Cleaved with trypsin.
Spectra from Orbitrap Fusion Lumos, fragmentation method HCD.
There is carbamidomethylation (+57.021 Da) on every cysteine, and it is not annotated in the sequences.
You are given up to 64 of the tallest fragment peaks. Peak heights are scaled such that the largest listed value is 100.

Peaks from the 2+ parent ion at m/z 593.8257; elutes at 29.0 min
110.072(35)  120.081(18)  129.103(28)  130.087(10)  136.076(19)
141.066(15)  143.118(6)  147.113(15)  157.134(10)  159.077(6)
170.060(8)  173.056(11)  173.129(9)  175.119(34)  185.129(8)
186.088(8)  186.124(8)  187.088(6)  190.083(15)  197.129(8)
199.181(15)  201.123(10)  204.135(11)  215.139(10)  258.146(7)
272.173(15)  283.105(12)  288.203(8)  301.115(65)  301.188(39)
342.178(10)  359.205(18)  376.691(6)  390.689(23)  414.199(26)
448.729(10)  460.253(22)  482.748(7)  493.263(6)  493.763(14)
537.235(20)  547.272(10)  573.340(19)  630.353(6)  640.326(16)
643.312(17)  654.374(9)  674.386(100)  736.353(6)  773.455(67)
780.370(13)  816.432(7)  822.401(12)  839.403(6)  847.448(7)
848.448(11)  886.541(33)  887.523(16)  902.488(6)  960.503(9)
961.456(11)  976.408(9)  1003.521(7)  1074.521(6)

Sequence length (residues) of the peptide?
It contains 11 residues.

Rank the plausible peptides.
DGQLVTLTPSR, very high, 99%

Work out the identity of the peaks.
173.06 [b2], 173.13 [int. VT-28], 175.12 [y1], 186.09 [int. GQ], 197.13 [int. TL-18], 201.12 [int. VT], 215.14 [int. TL], 283.11 [b3-18], 301.12 [b3], 342.18 [y3-17], 359.21 [y3], 414.20 [b4], 460.25 [y4], 573.34 [y5], 674.39 [y6], 773.46 [y7], 886.54 [y8]

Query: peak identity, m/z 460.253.
At m/z 460.253 the ion is y4, which denotes the last 4 residues (TPSR), charge 1+.

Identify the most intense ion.
m/z 674.386 is y6: the last 6 residues (TLTPSR), charge 1+.

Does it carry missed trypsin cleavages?
Missed cleavages: none.

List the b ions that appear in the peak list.
b2, b3 and b4.